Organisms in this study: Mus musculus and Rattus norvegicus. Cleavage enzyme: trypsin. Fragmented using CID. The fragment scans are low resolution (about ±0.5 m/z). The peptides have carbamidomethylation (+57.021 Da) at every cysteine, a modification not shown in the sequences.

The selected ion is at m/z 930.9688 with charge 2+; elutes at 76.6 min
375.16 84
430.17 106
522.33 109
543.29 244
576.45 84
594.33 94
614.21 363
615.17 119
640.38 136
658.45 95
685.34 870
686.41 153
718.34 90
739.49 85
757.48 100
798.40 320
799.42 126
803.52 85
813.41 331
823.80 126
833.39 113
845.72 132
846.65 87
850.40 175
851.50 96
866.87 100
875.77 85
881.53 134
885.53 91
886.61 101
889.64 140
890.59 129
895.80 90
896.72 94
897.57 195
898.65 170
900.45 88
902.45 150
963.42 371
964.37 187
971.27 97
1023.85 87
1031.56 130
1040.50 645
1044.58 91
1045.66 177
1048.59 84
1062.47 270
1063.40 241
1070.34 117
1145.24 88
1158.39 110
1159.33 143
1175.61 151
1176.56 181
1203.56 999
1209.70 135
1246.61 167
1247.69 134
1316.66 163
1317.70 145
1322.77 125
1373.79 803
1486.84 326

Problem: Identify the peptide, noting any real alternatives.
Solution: GM(ox)GLLGLYNLQYFAER
Conf.: 0.99

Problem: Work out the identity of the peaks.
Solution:
* 375.16 = y(3) or b(4)
* 522.33 = y(4)
* 640.38 = b(7)-H2O
* 658.45 = b(7)
* 685.34 = y(5)
* 686.41 = y(5) M+1
* 803.52 = b(8)-H2O
* 813.41 = y(6)
* 902.45 = y(15)²⁺
* 1031.56 = b(10)-NH3
* 1040.50 = y(8)
* 1048.59 = b(10)
* 1176.56 = b(11)
* 1203.56 = y(9)
* 1316.66 = y(10)
* 1317.70 = y(10) M+1
* 1373.79 = y(11)
* 1486.84 = y(12)

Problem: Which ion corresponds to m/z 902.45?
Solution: m/z: 902.45 | Ion: y(15)²⁺ | Description: the last 15 residues (MGLLGLYNLQYFAER), charge 2+